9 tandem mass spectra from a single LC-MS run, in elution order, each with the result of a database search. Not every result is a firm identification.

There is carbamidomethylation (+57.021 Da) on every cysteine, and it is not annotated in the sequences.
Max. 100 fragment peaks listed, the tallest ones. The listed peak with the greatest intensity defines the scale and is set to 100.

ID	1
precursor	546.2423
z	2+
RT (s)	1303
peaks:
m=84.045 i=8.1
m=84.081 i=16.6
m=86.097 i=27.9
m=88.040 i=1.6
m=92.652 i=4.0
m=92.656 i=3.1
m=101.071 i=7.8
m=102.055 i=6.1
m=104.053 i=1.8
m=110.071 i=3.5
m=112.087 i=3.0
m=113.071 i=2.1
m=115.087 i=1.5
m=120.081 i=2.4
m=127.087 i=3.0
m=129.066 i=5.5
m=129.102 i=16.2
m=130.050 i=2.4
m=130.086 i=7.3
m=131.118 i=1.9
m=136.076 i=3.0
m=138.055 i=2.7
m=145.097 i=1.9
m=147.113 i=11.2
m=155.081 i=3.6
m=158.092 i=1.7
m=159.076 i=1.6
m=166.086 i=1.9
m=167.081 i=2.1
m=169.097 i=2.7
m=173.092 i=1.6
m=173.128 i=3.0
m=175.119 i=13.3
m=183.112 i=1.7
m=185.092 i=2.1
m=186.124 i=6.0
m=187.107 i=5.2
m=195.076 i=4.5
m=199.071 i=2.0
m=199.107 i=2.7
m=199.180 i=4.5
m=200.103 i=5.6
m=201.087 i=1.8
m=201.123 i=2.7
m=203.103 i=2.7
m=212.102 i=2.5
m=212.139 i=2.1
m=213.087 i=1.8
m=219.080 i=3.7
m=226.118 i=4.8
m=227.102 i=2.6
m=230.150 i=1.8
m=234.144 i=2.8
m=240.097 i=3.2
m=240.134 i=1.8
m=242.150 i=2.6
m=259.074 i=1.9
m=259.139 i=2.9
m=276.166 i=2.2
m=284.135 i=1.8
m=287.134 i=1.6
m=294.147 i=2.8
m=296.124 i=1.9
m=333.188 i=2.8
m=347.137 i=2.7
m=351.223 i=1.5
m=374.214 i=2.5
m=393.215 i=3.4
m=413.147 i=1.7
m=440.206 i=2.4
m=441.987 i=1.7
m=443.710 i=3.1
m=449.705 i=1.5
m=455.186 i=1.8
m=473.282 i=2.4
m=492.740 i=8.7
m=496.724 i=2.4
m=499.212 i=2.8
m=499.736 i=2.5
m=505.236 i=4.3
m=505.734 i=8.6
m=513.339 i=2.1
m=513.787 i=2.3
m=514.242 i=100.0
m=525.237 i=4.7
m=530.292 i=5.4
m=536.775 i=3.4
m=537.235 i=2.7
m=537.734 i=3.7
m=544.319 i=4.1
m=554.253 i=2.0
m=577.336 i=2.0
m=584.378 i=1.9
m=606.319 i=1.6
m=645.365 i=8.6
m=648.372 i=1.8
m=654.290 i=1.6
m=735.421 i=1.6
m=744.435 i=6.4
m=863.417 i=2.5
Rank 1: none found
Neutral mass: 1090.470 Da

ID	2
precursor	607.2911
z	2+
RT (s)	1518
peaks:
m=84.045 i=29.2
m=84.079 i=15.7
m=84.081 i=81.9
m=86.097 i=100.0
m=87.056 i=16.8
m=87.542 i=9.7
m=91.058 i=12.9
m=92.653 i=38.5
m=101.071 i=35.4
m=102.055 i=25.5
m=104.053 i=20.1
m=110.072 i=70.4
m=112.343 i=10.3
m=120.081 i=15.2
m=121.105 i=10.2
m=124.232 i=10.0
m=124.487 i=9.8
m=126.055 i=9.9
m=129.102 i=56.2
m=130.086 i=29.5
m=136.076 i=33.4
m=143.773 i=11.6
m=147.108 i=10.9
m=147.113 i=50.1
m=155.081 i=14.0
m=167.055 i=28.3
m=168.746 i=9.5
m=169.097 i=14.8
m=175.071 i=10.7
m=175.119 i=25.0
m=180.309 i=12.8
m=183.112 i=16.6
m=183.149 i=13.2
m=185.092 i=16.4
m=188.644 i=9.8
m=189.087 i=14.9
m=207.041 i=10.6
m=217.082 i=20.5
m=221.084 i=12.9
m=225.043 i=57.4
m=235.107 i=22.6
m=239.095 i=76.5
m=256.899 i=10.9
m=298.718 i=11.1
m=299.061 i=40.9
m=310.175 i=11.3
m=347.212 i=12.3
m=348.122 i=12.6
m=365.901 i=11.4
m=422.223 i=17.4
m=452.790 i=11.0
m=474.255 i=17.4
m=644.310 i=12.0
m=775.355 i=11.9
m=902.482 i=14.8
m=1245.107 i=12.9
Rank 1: no peptide assigned
Neutral mass: 1212.568 Da

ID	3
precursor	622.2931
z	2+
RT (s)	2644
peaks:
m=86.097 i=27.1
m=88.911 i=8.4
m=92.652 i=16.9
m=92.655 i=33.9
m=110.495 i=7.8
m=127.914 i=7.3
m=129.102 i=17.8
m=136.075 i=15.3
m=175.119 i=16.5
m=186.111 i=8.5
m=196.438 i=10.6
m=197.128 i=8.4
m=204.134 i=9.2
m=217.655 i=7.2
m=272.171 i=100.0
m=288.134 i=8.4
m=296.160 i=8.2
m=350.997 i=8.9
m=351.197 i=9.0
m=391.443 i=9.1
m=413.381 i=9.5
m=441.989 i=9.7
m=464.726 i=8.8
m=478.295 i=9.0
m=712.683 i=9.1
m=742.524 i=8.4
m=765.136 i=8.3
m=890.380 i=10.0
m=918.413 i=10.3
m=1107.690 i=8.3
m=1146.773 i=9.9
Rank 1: no peptide assigned
Neutral mass: 1242.572 Da

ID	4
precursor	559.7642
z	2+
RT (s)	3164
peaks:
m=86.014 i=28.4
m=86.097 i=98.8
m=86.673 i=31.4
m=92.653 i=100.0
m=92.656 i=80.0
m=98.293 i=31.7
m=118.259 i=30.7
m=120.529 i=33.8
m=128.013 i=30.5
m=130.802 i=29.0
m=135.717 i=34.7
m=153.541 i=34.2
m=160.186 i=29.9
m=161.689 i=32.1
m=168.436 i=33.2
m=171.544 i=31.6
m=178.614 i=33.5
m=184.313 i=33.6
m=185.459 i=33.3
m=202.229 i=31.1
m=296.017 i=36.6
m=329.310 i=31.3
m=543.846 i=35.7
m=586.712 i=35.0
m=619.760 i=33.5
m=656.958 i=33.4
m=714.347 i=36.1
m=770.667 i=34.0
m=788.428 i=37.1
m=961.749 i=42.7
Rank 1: EM[Oxidation]KSMVSYK
P(correct): 0.45
Runners-up: anything else 0.55
Neutral mass: 1117.514 Da
Annotation: 714.347 [y6]

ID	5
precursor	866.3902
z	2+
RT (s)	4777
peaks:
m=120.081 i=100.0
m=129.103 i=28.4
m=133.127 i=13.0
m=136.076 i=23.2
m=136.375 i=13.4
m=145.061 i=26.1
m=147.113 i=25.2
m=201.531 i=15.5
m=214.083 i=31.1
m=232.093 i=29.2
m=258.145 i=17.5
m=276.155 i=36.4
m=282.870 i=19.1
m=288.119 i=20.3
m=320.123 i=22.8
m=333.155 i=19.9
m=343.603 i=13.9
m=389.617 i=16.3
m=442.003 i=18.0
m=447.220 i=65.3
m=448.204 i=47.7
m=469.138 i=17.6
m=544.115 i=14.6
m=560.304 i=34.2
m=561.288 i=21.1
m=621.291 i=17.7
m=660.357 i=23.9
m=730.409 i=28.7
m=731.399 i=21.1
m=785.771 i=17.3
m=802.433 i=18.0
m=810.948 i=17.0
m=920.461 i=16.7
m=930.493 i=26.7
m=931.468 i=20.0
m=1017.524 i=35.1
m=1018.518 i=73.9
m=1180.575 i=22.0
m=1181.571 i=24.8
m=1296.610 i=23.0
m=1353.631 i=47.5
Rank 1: not identified
Neutral mass: 1730.766 Da

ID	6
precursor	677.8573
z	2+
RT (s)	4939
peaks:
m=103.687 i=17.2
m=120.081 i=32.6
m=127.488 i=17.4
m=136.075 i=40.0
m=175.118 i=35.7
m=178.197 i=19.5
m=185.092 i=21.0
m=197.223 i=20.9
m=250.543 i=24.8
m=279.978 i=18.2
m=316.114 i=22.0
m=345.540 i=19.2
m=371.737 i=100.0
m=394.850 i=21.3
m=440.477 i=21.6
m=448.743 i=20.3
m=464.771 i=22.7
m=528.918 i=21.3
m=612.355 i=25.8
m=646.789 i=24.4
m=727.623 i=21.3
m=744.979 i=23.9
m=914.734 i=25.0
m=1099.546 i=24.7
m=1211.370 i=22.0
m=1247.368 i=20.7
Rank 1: not identified
Neutral mass: 1353.700 Da

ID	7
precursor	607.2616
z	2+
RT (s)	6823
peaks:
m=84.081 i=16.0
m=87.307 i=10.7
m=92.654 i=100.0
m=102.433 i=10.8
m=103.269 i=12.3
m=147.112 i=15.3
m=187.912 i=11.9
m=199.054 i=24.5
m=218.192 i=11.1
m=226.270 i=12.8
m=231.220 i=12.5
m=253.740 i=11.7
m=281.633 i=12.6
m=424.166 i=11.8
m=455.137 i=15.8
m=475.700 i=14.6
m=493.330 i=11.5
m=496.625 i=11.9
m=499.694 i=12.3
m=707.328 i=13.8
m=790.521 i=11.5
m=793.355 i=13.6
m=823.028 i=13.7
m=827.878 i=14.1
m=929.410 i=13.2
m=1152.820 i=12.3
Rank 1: no reliable match
Neutral mass: 1212.509 Da

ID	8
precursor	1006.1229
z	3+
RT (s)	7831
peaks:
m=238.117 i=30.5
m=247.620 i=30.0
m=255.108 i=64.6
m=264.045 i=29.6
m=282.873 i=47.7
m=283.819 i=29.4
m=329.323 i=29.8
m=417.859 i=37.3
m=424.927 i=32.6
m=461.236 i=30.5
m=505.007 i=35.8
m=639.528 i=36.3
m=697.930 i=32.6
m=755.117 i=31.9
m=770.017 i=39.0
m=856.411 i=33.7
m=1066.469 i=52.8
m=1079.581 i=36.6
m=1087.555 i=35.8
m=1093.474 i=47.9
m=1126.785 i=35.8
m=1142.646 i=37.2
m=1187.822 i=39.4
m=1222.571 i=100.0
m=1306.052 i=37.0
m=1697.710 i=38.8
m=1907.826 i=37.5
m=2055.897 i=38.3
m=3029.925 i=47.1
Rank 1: none found
Neutral mass: 3015.347 Da

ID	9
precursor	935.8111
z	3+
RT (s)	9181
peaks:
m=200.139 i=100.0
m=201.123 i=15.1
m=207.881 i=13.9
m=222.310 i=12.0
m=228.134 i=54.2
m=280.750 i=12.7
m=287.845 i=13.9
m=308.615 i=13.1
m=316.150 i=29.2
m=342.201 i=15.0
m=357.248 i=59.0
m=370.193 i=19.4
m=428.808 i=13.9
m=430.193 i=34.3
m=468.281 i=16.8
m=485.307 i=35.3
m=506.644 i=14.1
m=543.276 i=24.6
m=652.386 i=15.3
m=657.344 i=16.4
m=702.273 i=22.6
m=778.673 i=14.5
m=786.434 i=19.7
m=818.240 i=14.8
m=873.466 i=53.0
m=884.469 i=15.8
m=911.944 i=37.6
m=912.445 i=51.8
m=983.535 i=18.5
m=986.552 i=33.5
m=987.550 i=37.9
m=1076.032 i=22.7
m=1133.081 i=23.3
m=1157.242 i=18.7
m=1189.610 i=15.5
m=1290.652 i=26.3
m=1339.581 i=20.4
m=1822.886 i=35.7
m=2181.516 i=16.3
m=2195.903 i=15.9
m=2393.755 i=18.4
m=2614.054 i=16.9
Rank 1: no confident match
Neutral mass: 2804.411 Da

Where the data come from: Organism: Sparus aurata. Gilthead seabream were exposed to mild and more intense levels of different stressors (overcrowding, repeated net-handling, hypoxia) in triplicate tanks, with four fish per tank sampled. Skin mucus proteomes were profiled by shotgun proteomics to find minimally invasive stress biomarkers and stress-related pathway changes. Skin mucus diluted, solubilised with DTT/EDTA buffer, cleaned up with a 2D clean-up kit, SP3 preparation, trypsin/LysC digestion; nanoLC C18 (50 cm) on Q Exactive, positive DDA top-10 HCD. Sample details: material: skin mucus; treatment: hypoxia. Digestion of the proteins employed trypsin. Instrument for these spectra: Q Exactive.